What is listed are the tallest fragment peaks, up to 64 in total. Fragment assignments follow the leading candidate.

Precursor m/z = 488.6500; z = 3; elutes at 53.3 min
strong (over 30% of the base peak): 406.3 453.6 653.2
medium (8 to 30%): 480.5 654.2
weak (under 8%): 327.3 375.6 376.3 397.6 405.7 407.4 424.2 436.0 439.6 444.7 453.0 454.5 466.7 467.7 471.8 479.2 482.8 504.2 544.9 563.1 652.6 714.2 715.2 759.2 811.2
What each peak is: 376.3: y1 +K[TMT6plex], 504.2: y2 +Q, 714.2: y4 +PL, 406.3: y5^2 +P, 653.2: b4, 327.3: b4^2, 375.6: b5^2 +P, 480.5: b7^2 +PL, 544.9: b8^2 +Q, 471.8: b7-H2O^2, 654.2: b4 M+1, 715.2: y4 M+1
Proposed sequence: [TMT6plex]-VVPQPPLQK[TMT6plex]
Reliability: 98%
Modified residues: a TMT 6/10/11-plex tag on the N-terminus and a TMT 6/10/11-plex tag on K9
Theoretical neutral mass: 1462.9277 Da
Error: +0.3 ppm
Bonds covered: 4 of 8
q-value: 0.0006
Source protein: SEC24 homolog B, COPII coat complex component (Sec24b, Q80ZX0)
Species: Mus musculus

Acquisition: Organism(s): Mus musculus. Protein cleavage by trypsin. Dissociation method: CID. Low-resolution MS/MS; allow 0.5 m/z on fragment masses.